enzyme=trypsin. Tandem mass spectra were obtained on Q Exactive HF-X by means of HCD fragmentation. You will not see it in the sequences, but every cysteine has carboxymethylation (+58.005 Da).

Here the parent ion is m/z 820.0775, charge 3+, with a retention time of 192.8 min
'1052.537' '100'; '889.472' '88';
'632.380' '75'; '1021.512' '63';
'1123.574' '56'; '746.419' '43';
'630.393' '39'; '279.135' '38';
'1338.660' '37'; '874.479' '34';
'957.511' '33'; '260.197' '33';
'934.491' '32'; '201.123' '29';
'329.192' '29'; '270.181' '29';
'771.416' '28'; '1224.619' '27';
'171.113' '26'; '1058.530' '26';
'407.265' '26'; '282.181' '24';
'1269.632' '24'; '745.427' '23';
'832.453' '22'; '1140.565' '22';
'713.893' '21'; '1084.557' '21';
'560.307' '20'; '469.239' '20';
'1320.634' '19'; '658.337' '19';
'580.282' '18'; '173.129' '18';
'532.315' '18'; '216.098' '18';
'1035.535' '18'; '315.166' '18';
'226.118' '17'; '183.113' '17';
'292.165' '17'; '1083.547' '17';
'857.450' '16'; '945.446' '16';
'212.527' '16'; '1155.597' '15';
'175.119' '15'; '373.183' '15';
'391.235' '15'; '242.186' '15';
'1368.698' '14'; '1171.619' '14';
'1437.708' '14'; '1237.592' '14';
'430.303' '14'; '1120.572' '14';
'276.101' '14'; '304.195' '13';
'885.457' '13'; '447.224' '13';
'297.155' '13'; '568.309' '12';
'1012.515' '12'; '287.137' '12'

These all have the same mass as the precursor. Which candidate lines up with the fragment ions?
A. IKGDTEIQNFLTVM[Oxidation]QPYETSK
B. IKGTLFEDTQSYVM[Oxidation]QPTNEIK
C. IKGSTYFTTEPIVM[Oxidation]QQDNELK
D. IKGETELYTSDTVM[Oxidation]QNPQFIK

D, that is, IKGETELYTSDTVM[Oxidation]QNPQFIK. b and y ions that find a matching peak: 2 for A, 2 for B, 2 for C and 14 for D.

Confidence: 99%
Ions assigned: 260.197 [y2], 407.265 [y3], 632.380 [y5], 746.419 [y6], 874.479 [y7], 1021.512 [y8], 1120.572 [y9], 242.186 [b2], 658.337 [b6], 771.416 [b7], 934.491 [b8], 1035.535 [b9], 1237.592 [b11], 1437.708 [b13], 857.450 [y7-NH3], 957.511 [y8-CH4SO], 282.181 [b3-NH3], 1320.634 [b12-H2O], 297.155 [int. KGE-H2O], 315.166 [int. KGE]